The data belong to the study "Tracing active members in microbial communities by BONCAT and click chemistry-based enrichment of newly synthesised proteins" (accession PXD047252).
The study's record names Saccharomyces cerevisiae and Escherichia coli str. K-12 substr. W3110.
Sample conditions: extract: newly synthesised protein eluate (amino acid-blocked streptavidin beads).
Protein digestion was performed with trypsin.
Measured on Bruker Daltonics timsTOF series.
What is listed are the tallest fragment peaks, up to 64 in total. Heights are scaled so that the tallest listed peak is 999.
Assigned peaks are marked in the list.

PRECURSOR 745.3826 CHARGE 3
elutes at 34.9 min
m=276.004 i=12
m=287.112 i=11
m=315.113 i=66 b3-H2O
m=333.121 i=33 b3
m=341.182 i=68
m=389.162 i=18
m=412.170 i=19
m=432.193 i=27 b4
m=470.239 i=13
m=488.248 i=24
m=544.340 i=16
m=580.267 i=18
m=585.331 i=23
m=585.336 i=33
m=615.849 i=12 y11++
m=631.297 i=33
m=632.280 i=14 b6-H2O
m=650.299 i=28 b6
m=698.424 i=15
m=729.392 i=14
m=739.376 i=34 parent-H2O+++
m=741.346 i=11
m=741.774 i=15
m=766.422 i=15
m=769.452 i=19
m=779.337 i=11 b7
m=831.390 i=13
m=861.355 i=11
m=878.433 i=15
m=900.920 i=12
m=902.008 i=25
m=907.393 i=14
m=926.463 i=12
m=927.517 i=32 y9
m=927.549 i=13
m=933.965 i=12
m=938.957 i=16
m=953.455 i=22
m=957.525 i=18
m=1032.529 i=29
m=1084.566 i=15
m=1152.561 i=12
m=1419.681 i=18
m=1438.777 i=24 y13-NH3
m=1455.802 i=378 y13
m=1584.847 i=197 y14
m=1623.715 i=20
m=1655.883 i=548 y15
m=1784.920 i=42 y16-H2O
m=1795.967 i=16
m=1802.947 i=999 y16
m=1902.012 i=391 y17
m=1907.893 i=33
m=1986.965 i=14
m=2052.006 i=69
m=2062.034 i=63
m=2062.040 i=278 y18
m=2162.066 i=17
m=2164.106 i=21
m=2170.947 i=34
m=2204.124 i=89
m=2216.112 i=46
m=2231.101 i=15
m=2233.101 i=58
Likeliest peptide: ATC[Carbamidomethyl]VFAEPQFRPAVVESVAR
ID confidence: 90%
Taxon: Escherichia coli
Probably co-isolated: AIDAAERAQPEWEALPAIER (3+), giving y5 585.331, y7 769.452, b9 926.463, b11 1152.561, y18 2052.006